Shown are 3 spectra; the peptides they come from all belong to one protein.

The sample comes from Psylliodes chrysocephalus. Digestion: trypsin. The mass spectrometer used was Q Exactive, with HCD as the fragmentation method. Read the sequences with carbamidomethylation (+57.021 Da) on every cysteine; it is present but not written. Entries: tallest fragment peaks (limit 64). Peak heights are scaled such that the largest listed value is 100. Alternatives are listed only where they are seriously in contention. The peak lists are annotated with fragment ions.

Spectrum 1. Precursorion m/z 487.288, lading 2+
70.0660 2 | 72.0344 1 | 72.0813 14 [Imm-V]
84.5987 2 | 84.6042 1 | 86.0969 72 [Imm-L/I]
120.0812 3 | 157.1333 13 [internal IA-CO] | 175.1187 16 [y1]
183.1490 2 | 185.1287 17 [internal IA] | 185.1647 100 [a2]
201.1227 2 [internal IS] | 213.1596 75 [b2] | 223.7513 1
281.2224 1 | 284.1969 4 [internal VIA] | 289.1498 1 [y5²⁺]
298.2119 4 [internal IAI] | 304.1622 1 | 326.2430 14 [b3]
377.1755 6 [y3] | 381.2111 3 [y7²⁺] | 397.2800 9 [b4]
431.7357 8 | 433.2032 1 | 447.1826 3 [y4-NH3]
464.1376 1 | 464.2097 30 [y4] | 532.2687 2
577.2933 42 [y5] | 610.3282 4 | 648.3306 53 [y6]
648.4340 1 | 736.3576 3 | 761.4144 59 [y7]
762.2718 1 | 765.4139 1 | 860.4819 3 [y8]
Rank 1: LVIAISSDR - confident

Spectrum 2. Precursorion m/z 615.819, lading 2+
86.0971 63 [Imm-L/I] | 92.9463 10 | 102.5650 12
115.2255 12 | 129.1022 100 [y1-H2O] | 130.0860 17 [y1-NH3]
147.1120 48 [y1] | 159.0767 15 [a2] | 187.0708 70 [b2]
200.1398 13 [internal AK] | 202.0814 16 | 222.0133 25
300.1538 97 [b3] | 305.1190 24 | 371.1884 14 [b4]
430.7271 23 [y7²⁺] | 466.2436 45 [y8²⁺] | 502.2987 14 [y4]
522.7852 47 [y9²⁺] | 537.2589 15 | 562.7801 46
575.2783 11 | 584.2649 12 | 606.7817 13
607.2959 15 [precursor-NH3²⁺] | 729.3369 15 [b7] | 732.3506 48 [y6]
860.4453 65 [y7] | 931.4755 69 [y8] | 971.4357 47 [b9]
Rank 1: GELAKDDQNIK - confident

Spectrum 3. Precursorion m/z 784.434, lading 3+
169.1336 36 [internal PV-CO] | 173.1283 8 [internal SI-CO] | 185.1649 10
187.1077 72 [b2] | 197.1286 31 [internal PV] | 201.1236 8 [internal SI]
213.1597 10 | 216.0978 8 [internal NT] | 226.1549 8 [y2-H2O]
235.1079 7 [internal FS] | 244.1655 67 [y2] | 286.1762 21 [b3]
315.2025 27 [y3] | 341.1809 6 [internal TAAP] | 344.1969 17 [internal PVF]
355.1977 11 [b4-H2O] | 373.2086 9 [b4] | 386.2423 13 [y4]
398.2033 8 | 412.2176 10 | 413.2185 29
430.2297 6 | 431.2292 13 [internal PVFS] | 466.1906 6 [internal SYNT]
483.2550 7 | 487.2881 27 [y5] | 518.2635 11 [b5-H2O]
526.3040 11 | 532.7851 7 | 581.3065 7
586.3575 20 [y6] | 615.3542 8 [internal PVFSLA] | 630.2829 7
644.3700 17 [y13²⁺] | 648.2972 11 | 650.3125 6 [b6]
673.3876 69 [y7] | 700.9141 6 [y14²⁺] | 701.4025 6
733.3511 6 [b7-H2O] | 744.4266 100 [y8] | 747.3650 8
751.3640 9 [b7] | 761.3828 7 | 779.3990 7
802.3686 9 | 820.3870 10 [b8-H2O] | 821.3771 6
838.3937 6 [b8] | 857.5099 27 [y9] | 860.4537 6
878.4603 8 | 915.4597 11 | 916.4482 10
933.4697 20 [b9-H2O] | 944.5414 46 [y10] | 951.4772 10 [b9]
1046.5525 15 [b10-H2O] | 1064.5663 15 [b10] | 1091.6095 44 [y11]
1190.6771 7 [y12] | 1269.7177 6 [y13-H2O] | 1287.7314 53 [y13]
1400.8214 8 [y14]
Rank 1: SVVSYNTSILPVFSLASVTAAPK - confident

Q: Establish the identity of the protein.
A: ATP synthase subunit gamma (PSYICH_LOCUS10822, A0A9P0D5V1).

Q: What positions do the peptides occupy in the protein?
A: LVIAISSDR (94-102), GELAKDDQNIK (118-128), SVVSYNTSILPVFSLASVTAAPK (191-213).

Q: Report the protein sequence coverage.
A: Covered: 43 of 296 residues = 15%.